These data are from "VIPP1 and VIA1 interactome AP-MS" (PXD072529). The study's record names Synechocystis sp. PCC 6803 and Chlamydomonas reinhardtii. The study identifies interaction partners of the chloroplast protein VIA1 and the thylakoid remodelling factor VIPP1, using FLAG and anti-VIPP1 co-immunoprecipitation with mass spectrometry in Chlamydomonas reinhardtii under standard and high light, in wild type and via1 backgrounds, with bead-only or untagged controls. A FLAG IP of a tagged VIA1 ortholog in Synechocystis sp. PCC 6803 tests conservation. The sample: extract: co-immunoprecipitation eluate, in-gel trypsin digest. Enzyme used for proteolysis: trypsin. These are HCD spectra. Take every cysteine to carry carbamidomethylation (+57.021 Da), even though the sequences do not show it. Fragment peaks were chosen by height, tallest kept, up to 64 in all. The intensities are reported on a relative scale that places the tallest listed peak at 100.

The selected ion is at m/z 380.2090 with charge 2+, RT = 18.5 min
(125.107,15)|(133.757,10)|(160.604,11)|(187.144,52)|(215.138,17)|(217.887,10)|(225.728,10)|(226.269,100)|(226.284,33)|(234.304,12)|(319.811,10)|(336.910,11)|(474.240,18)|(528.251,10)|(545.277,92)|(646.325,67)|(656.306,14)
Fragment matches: [(474.24, "y4+"), (545.28, "y5+ +A"), (646.33, "y6+ +T"), (215.14, "b2+ +LT"), (528.25, "y5-NH3+"), (187.14, "a2+")]
Candidate peptides:
- LTANGQR, 98%
Mass error: -0.1 ppm; Backbone bonds with an ion: 3 of 6; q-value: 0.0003; Species: Chlamydomonas reinhardtii; Precursor neutral mass: 758.403 Da